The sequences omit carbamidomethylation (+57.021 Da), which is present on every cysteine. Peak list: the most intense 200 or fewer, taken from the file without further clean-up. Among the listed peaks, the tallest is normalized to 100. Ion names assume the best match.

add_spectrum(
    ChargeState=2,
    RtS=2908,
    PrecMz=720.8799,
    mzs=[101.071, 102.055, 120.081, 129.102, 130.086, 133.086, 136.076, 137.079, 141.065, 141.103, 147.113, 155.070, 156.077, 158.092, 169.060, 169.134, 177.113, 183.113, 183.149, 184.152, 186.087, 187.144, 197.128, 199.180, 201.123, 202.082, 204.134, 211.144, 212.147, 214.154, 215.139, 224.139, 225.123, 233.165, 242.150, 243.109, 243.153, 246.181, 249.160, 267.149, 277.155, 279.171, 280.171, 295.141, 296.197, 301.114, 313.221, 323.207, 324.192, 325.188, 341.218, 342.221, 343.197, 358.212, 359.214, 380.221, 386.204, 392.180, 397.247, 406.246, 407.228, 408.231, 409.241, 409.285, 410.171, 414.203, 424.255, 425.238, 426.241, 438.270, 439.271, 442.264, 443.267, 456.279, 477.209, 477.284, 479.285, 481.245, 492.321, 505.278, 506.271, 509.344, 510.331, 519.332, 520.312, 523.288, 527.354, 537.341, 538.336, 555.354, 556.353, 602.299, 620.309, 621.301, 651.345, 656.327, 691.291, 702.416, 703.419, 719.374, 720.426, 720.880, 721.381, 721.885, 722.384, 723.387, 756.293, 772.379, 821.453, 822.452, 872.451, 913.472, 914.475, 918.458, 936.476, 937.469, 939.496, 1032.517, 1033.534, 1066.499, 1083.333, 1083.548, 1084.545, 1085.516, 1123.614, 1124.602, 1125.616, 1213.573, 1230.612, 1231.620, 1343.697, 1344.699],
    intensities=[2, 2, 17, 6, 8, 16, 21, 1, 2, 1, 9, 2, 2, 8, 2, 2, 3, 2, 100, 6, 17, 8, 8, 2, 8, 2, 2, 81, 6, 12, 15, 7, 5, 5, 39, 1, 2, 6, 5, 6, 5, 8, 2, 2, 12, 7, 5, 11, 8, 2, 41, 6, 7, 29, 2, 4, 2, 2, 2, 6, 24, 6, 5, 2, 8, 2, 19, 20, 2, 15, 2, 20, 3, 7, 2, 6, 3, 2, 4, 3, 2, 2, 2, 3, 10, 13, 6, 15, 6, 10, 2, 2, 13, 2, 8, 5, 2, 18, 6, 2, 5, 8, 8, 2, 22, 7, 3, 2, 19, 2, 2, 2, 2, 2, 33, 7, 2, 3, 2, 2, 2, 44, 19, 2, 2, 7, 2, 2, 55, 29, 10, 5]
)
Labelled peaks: y1+ at 147.113 | y2+ at 246.181 | y3+ at 409.241 | y4+ at 523.288 | y5+ at 651.345 | y7+ at 821.453 | y8+ at 936.476 | y9+ at 1083.548 | y10+ at 1230.612 | y11+ at 1343.697 | b2+ at 211.144 | b3+ at 358.212 | b4+ at 505.278 | b5+ at 620.309 | b9+ at 1032.517 | y1-H2O+ at 129.102 | y1-NH3+ at 130.086 | y10-NH3+ at 1213.573 | b5-H2O+ at 602.299 | a2+ at 183.149 | a4+ at 477.284 | p++ at 720.880 | int. QN at 243.109 | int. FF-CO at 267.149 | int. FF at 295.141 | int. FFD at 410.171 | int. AQNY at 477.209 | Q immonium at 101.071 | F immonium at 120.081 | Y immonium at 136.076 | Y immonium isotope at 137.079 | a2+ isotope at 184.152 | b2+ isotope at 212.147 | b3+ isotope at 359.214 | p++ isotope at 721.381 | p++ 2nd isotope at 721.885 | y7+ isotope at 822.452 | y9+ isotope at 1084.545 | y10+ isotope at 1231.620 | y11+ isotope at 1344.699
Peptide matches:
* PLFFDVAQNYVK [99%]
Modifications: none
Formula: C70H101N15O18
Theoretical neutral mass: 1439.7449 Da
Share of listed intensity explained: 50%
Bonds covered: 10 of 11
Protein: Signal recognition particle subunit SRP68 (NEZAVI_LOCUS1134, A0A9P0E4R7)
Protein positions: 567-578
Taxon: Nezara viridula
Observed mass: 1439.745 Da
Order not shown by the fragments: V6-A7

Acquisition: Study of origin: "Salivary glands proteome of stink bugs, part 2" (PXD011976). The specimen is from Nezara viridula. The sample: material: salivary glands; sex and stage: mature female; extract: soluble protein extract, trypsin digest. The proteins had been digested by trypsin. Mass spectrometer: Q Exactive Plus.